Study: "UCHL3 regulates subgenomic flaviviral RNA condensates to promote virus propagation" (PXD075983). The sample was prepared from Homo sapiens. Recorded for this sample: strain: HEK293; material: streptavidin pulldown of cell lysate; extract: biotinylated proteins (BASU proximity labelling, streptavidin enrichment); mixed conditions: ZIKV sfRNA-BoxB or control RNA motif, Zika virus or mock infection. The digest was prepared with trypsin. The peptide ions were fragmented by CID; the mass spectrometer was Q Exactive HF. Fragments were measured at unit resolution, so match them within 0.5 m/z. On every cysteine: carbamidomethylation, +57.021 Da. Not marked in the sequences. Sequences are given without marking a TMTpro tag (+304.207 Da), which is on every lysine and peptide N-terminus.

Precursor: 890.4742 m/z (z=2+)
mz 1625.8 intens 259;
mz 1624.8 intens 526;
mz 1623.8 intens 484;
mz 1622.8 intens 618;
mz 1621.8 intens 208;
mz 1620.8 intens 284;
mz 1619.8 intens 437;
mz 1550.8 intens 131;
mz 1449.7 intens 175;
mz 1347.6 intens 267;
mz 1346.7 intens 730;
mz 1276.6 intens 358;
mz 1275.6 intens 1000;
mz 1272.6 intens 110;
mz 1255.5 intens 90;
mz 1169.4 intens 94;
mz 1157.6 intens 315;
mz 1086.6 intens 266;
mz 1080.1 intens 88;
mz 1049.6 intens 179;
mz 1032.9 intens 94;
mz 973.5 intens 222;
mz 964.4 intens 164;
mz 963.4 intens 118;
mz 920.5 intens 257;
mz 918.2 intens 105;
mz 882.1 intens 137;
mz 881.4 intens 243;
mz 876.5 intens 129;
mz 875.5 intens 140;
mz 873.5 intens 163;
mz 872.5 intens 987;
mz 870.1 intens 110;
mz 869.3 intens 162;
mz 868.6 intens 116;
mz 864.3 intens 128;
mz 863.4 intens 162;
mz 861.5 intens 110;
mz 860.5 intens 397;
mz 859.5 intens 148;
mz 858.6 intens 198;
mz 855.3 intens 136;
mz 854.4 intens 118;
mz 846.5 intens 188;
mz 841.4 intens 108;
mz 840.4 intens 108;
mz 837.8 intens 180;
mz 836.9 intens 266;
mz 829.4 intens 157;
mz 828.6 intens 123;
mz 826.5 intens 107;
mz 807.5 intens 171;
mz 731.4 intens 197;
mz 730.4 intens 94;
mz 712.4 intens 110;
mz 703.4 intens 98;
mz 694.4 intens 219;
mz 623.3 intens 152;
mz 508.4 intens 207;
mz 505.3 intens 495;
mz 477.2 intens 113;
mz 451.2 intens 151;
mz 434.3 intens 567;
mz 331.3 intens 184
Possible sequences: {"EAPEELLAYEGVR": 0.99}
Molecular formula: C73[13C]7H127N17[15N]2O26
Calculated monoisotopic mass: 1778.9375 Da
Precursor error: -2.1 ppm
Protein match: Transducin beta-like protein 3 (TBL3, Q12788)
Protein's organism: Homo sapiens
Stretches of unproven order: P3-E4, Y9-E10, G11-R13
Peak labels:
- 331.3: y3+
- 434.3: b1+
- 505.3: b2+
- 623.3: y5+
- 694.4: y6+
- 703.4: a4+
- 731.4: b4+
- 807.5: y7+
- 860.5: b5+
- 861.5: b5+ M+1
- 881.4: prec-H2O++
- 920.5: y8+
- 973.5: b6+
- 1049.6: y9+
- 1086.6: b7+
- 1157.6: b8+
- 1275.6: y11+
- 1276.6: y11+ M+1
- 1346.7: y12+
- 1347.6: y12+ M+1
- 1449.7: b10+